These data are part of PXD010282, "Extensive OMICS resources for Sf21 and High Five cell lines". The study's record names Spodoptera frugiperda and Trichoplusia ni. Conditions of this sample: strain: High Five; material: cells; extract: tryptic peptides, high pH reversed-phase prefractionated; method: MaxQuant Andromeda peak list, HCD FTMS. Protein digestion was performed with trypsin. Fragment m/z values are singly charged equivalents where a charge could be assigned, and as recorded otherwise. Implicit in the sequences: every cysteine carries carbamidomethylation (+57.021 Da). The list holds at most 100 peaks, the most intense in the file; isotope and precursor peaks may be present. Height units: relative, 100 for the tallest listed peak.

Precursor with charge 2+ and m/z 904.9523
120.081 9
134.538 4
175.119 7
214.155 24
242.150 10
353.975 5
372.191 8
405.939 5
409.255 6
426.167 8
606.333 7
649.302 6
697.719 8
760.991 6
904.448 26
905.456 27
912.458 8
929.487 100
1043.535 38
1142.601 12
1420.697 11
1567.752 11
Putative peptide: QIFYDVNPPEGFNLR (confident)
Modified residues: none | Chemical formula: C84H121N21O24 | Error: +0.4 ppm | Explained intensity: 75% | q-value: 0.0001 | From protein: GDP-fucose protein O-fucosyltransferase 2 (LOC113492331, A0A7E5VBC9) | Position in protein: 44-58 | Protein's organism: Trichoplusia ni | Neutral mass: 1807.890 Da | Residues whose order the peaks leave open: Q1-I2, Y4-D5, P8-E10, G11-L14
Explained peaks:
imm F: 120.081
y_1: 175.119
a_2: 214.155
b_2: 242.150
b_3-NH3: 372.191
internal FYD: 426.167
y_5: 606.333
b_5-H2O: 649.302
y_8-NH3: 912.458
y_8: 929.487
y_9: 1043.535
y_10: 1142.601
y_12: 1420.697
y_13: 1567.752